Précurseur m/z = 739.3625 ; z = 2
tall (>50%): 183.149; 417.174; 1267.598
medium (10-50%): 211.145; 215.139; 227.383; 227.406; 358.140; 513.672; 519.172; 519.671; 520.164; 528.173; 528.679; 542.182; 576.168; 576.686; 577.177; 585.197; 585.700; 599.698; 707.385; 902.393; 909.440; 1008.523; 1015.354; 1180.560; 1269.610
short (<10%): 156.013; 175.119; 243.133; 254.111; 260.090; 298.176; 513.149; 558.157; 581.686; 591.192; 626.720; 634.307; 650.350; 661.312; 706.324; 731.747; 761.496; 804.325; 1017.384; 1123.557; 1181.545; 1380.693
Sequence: PISGDVSDFADAKR (prob. 90%)
Theoretical neutral mass: 1476.7209 Da; Backbone bonds with an ion: 8 of 13; Protein match: 3-oxoacyl-[acyl-carrier-protein] reductase (fabG, A0A0H2ZMC0); Protein positions: 57-70; Protein's organism: Streptococcus pneumoniae; Precursor neutral mass: 1476.710 Da; Cleavage: one end was not made by the enzyme; Residues the ladder does not order: S7-D8, F9-K13
Fragment matches:
y_1: 175.119
a_2: 183.149
b_2: 211.145
int SGD: 260.090
b_3: 298.176
y_12++: 634.307
y_6: 707.385
y_8: 909.440
y_9: 1008.523
y_10: 1123.557
y_11: 1180.560
y_12: 1267.598
y_13: 1380.693

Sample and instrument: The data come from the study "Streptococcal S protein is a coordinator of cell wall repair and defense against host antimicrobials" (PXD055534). The sample was taken from Streptococcus pneumoniae D39. Sample details: strain: D39; material: cell lysate; medium: C+Y medium; time: exponential phase (OD600 0.2); extract: GFP-Trap pull-down. Proteins were cut into peptides with trypsin. The instrument was Orbitrap Exploris 480.